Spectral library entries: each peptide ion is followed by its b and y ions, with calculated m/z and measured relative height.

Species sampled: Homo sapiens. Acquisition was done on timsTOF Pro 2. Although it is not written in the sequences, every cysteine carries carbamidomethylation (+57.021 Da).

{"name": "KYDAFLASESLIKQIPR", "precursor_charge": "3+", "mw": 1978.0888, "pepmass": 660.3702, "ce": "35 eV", "mz": [272.172, 292.166, 377.750, 385.256, 407.193, 477.808, 478.230, 513.314, 542.330, 556.767, 585.846, 621.364, 625.298, 641.409, 677.906, 738.382, 751.440, 754.493, 809.419, 844.473, 854.469, 867.577, 926.004, 954.609, 1025.494, 1083.652, 1112.526, 1170.684, 1225.610, 1241.721, 1338.694, 1354.805, 1501.874], "intensity": [53, 12, 53, 34, 30, 12, 41, 83, 58, 51, 62, 87, 86, 72, 69, 49, 38, 100, 28, 77, 70, 17, 56, 28, 12, 26, 12, 47, 28, 13, 23, 41, 24], "ion": ["y2", "b2", "y6++", "y3", "b3", "y8++", "b4", "y4", "y9++", "b10++", "y10++", "y11++", "b5", "y5", "y12++", "b6", "y13++", "y6", "b7", "y15++", "b15++", "y7", "y16++", "y8", "b9", "y9", "b10", "y10", "b11", "y11", "b12", "y12", "y13"]}

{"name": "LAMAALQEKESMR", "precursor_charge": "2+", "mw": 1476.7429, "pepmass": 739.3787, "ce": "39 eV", "mz": [316.169, 387.206, 393.191, 458.243, 522.234, 571.327, 650.329, 779.372, 907.430, 1020.514, 1091.551, 1162.589, 1293.629], "intensity": [76, 47, 100, 54, 52, 32, 14, 46, 49, 57, 33, 70, 27], "ion": ["b3", "b4", "y3", "b5", "y4", "b6", "y5", "y6", "y7", "y8", "y9", "y10", "y11"]}

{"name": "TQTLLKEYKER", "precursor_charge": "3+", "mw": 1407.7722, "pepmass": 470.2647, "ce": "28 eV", "mz": [230.114, 304.162, 426.732, 432.257, 483.274, 539.816, 553.316, 590.340, 595.320, 724.362, 852.457, 965.541, 1078.625], "intensity": [100, 24, 48, 14, 49, 39, 46, 31, 67, 63, 80, 14, 31], "ion": ["b2", "y2", "y6++", "y3", "y7++", "y8++", "b9++", "y9++", "y4", "y5", "y6", "y7", "y8"]}

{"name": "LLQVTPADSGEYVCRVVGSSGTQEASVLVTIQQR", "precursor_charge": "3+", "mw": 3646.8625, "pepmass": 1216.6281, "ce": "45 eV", "mz": [355.234, 431.236, 454.302, 555.350, 645.368, 723.440, 744.436, 808.934, 845.417, 857.520, 930.495, 944.485, 1043.621, 1269.161, 1303.132, 1333.682, 1362.193, 1396.182, 1547.267, 1597.791, 1647.325], "intensity": [57, 15, 29, 70, 100, 14, 62, 23, 78, 11, 64, 13, 25, 28, 16, 15, 13, 34, 56, 45, 32], "ion": ["b3", "y3", "b4", "b5", "y5", "b7", "y6", "y15++", "b15++", "y7", "y18++", "b17++", "y9", "y23++", "b25++", "y24++", "y25++", "b27++", "y29++", "y30++", "y31++"]}

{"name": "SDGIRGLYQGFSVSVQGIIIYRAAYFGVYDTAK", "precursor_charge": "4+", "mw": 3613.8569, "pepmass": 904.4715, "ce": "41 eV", "mz": [434.225, 524.265, 641.315, 734.365, 862.442, 961.015, 1025.044, 1047.522, 1074.578, 1118.094, 1205.584, 1211.144, 1281.622, 1358.216], "intensity": [57, 84, 79, 21, 39, 41, 16, 59, 16, 38, 64, 100, 52, 41], "ion": ["y4", "b10++", "b12++", "b14++", "b8", "y17++", "y18++", "b10", "y19++", "y20++", "y11", "y22++", "b12", "b25++"]}

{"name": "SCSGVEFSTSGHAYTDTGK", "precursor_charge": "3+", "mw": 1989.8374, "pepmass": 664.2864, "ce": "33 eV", "mz": [305.182, 475.222, 521.257, 612.778, 684.320, 686.312, 750.834, 755.357, 828.879, 872.395, 949.437, 1036.469, 1137.517, 1500.660], "intensity": [31, 48, 91, 57, 57, 100, 53, 57, 13, 96, 51, 32, 53, 47], "ion": ["y3", "y9++", "y5", "y12++", "y6", "y13++", "y14++", "y7", "y16++", "y17++", "y9", "y10", "y11", "y14"]}

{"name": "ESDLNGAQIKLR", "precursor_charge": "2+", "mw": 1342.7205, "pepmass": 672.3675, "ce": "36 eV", "mz": [288.203, 332.109, 416.298, 445.193, 657.441, 728.478, 785.499, 899.542, 928.437, 1012.626], "intensity": [33, 40, 28, 48, 12, 38, 100, 25, 15, 30], "ion": ["y2", "b3", "y3", "b4", "y5", "y6", "y7", "y8", "b9", "y9"]}

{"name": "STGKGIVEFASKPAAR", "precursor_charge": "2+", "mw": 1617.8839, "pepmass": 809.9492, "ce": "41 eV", "mz": [246.108, 317.193, 374.203, 414.246, 431.225, 542.341, 544.309, 629.373, 643.377, 700.410, 772.420, 847.478, 919.488, 976.521, 990.525, 1075.589, 1188.674, 1205.652, 1245.695, 1430.811, 1444.779], "intensity": [100, 9, 19, 66, 68, 58, 40, 22, 90, 55, 20, 79, 11, 9, 58, 65, 36, 21, 23, 10, 23], "ion": ["b3", "y3", "b4", "y4", "b5", "y5", "b6", "y6", "b7", "y7", "b8", "y8", "b9", "y9", "b10", "y10", "y11", "b12", "y12", "y14", "b15"]}